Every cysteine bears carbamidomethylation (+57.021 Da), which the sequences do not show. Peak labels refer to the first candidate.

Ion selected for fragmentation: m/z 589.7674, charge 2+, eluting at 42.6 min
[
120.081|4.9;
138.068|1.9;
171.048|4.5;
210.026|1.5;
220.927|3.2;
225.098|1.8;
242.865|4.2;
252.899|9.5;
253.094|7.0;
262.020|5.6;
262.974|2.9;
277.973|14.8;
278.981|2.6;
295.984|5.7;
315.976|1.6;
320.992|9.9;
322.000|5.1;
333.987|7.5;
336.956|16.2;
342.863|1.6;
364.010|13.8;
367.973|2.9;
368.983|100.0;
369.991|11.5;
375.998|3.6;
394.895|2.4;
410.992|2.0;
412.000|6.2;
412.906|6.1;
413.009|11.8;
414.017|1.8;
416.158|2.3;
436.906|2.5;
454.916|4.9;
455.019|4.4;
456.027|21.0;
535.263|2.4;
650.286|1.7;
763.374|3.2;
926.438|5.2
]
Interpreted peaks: b2 at 253.094, y7 at 926.438, y6 at 763.374, y4 at 535.263, b3 at 416.158, a2 at 225.098, y5 at 650.286
What it could be: {"DHYLDSSWR": 0.90}
PTMs: none
Calculated mass: 1177.5152 Da
Precursor error: +4.2 ppm
Cleavages seen: 4 of 8
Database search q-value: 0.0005
Organism: Homo sapiens
Neutral mass: 1177.520 Da

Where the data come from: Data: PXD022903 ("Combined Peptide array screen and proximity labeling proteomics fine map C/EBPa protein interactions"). The analysed material came from Homo sapiens. Experimental condition: strain: NB4; material: cells; extract: neutravidin pulldown of biotinylated proteins; method: BioID, label-free DDA, Q Exactive HF-X. Proteins were cut into peptides with trypsin. Fragmented using HCD.